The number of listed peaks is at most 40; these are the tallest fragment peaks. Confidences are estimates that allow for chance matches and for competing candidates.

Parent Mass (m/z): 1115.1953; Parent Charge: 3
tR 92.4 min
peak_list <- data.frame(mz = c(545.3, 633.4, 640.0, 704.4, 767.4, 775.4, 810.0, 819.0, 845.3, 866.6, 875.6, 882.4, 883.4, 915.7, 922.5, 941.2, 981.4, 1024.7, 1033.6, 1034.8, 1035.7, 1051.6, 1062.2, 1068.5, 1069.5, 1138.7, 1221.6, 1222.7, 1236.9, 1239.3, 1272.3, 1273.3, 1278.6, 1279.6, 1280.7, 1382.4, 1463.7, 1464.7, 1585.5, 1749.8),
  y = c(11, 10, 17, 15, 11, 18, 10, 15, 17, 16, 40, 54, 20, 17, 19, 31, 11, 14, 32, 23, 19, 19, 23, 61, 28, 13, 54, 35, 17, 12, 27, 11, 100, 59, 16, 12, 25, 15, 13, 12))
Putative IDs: {"[+304.2071]-EAQAAM[+15.9949]EGLN[+0.9840]GQDLMGQPISVDWC[+57.0215]FVR": "fairly high", "[+304.2071]-EAQAAM[+15.9949]EGLNGQ[+0.9840]DLMGQPISVDWC[+57.0215]FVR": "very low"}
The doubt is over which residue is modified.
Precursor error: -0.1 ppm
Matched intensity: 83%
Bonds covered: 16 of 26
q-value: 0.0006
From protein: RNA-binding protein 8A (RBM8A, Q9Y5S9)
Protein positions: 126-152
Observed mass: 3342.564 Da
Residues whose order the peaks leave open: E1-Q3, G8-L9, N10-D13, G16-Q17, P18-I19, C24-V26
Ions assigned, taking the likeliest candidate: 767.4 [y5], 882.4 [y6], 981.4 [y7], 1068.5 [y8], 1278.6 [y10], 640.0 [y10^2], 1463.7 [y12], 1062.2 [y18^2], 633.4 [b3], 704.4 [b4], 775.4 [b5], 922.5 [b6], 1051.6 [b7], 1221.6 [b9], 819.0 [b13^2], 1749.8 [b14], 875.6 [b14^2], 941.2 [b15^2], 1033.6 [b17^2], 1138.7 [b19^2], 1382.4 [b23^2], 1585.5 [b26^2], 810.0 [b13-H2O^2], 866.6 [b14-H2O^2], 1024.7 [b17-H2O^2], 883.4 [y6+i], 1069.5 [y8+i], 1222.7 [b9+i], 1279.6 [y10+i], 1464.7 [y12+i]

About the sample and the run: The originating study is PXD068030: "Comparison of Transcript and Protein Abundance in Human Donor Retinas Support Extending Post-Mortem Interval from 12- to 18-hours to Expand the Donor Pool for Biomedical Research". Organism(s): Homo sapiens. Sample details: material: retina (macular punch inferior to fovea); mixed in multiplex: post-mortem interval 12 h and 18 h, 7 donors; fraction: high pH fraction 22% acetonitrile. Enzyme: trypsin. Instrument: Orbitrap Eclipse; fragmentation: CID. Fragments were measured at unit resolution, so match them within 0.5 m/z.